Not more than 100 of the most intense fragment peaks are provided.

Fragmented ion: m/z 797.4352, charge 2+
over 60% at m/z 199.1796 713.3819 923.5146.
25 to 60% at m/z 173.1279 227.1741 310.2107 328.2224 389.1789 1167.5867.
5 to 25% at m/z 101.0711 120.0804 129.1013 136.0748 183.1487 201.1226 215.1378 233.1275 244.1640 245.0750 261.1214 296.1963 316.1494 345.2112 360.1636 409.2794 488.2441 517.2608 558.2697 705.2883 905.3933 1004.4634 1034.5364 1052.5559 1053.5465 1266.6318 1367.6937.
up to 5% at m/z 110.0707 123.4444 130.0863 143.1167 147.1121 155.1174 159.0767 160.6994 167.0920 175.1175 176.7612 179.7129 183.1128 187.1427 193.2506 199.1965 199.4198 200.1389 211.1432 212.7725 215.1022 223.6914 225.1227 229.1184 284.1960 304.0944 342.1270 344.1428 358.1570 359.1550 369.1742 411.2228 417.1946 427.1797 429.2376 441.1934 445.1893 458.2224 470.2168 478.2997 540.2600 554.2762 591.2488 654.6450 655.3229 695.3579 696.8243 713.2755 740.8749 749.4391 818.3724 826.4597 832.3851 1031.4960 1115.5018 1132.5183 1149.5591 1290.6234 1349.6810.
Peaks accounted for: y1 (147.1121), y2 (244.1640), y3 (345.2112), y5 (517.2608), y7 (713.3819), y8 (826.4597), y9 (923.5146), y10 (1052.5559), y11 (1167.5867), y13 (1367.6937), b2 (227.1741), b3 (328.2224), y1-H2O (129.1013), y1-NH3 (130.0863), y10-H2O (1034.5364), y11-H2O (1149.5591), y13-H2O (1349.6810), b3-H2O (310.2107), b4-H2O (409.2794), a2 (199.1796), int. TV-CO (173.1279), int. TV-H2O (183.1128), int. PL-CO (183.1487), int. LT-CO (187.1427), int. TV (201.1226), int. PL (211.1432), int. VD (215.1022), int. LT (215.1378), int. DE (245.0750), int. TVD (316.1494), int. DEP (342.1270), int. VDE (344.1428), int. PVGD (369.1742), int. VDEP (441.1934), int. TVDE (445.1893)
Potential peptides:
1) ILTVDEPLPVGDTPK (prob. 0.90)
Mass error: -6.5 ppm
Share of listed intensity explained: 66%
Cleavages seen: 11 of 14
Observed mass: 1592.856 Da
Termini: one end was not made by the enzyme

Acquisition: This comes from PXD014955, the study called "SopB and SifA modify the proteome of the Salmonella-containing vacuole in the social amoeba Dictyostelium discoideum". Species listed for the study: Dictyostelium discoideum and Salmonella enterica subsp. enterica serovar Typhimurium str. 14028S. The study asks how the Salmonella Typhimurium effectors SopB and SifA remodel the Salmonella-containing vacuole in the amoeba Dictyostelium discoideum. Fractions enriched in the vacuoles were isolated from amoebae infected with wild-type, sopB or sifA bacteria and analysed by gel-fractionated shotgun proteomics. Sample details: fraction: gel slice 2. Proteolysis was carried out with trypsin. Tandem mass spectra were obtained on Q Exactive by means of HCD fragmentation.